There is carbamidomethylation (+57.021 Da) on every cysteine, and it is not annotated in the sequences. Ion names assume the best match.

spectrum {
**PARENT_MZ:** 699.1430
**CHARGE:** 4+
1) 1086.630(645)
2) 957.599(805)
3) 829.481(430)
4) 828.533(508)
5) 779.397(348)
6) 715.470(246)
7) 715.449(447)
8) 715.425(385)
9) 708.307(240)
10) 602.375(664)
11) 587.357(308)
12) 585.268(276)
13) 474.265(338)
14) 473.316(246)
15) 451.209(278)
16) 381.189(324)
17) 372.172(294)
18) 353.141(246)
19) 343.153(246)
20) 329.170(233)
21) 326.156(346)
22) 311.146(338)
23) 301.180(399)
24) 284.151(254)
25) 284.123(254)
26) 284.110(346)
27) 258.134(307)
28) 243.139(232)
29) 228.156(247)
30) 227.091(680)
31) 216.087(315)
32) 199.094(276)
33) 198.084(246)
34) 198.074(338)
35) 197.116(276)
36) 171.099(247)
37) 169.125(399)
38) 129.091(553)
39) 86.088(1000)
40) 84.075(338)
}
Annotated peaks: 473.316 [y4]; 715.449 [y6]; 828.533 [y7]; 1086.630 [y9]; 198.084 [b3-H2O]
Call: ASGLLSGPEVKPVTENKEELIEAVRK
Posterior probability: 60%
Other possibilities: none
Observed mass: 2792.543 Da

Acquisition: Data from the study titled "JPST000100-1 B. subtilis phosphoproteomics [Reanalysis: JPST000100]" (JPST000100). Taxon: Bacillus subtilis. Experimental condition: extract: phosphopeptide enrichment. Cleavage enzyme: trypsin. Mass spectrometer: TripleTOF 5600.